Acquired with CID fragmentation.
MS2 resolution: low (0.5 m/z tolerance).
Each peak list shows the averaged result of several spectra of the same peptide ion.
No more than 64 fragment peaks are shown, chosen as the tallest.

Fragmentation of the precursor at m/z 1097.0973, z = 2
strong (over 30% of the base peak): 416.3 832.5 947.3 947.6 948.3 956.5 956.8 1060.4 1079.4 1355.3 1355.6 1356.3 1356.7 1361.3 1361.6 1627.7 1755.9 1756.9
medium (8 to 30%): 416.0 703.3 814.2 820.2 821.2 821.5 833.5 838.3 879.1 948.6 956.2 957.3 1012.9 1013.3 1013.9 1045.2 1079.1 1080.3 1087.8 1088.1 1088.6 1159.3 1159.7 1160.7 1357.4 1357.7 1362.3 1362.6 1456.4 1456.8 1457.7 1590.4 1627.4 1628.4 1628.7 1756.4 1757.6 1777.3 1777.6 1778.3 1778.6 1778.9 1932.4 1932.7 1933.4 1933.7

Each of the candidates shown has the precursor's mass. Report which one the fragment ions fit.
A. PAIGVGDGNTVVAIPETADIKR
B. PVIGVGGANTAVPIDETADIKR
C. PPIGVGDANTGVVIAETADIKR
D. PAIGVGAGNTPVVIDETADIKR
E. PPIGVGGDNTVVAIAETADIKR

Which one? D, PAIGVGAGNTPVVIDETADIKR. b and y ions matched in the spectrum: 9 for A, 7 for B, 6 for C, 16 for D and 6 for E.

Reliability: secure, 99%
Peaks accounted for: 416.3 -> y3+; 703.3 -> y6+; 814.2 -> y7-H2O+ or y15++; 820.2 -> b10-H2O+; 821.2 -> b10-NH3+; 832.5 -> y7+; 833.5 -> y7+ 13C; 838.3 -> b10+; 947.3 -> y8+; 956.5 -> y19++; 1012.9 -> y20++; 1060.4 -> y9+; 1087.8 -> prec-H2O++; 1159.7 -> y10+; 1160.7 -> y10+ 13C; 1355.6 -> y12+; 1361.6 -> b15+; 1456.8 -> y13+; 1457.7 -> y13+ 13C; 1627.7 -> y15+; 1755.9 -> y17+; 1777.6 -> b19+